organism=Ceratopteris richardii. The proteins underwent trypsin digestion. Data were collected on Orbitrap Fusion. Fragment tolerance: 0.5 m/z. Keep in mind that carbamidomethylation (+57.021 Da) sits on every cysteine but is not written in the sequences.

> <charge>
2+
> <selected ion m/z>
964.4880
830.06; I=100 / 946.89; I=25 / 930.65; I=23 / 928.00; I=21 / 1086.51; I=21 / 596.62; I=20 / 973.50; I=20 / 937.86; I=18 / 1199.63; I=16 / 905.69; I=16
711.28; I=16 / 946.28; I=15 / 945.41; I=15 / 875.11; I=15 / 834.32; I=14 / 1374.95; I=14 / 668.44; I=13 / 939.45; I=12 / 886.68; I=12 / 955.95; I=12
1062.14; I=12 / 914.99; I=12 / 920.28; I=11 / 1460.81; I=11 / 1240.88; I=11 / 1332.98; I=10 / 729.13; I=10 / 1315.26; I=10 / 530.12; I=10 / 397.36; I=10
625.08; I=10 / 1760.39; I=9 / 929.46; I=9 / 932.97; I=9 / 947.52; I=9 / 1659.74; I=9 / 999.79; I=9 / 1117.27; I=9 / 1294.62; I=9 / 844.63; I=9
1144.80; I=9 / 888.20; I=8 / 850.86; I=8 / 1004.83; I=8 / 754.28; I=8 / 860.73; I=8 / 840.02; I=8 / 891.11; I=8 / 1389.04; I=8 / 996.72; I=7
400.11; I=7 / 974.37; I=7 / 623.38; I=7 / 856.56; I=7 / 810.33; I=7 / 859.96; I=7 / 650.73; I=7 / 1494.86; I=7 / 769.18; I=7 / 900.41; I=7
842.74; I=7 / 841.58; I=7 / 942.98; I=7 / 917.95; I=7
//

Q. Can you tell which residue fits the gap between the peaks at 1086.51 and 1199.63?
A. With a residue mass of 113.08, leucine or isoleucine (L/I) matches the gap of 113.12.

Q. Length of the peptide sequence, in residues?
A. 17 residues.

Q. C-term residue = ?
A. Arginine (R).

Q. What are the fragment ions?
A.
y5+ 711.28
y6+ 810.33
y7+ 973.50
y8+ 1086.51
y9+ 1199.63
y12+ 1460.81
y14++ 830.06
b9+ 842.74
b13+ 1332.98
y7+ M+1 974.37

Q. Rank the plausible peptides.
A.
  LGVPTSSSLLYVDEYER (confidence 99%)

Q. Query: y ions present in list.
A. y5, y6, y7, y8, y9, y12 and y14.

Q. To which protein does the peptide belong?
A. Ferredoxin--NADP reductase, chloroplastic (KP509_32G074200, A0A8T2QW06), residues 266 to 282.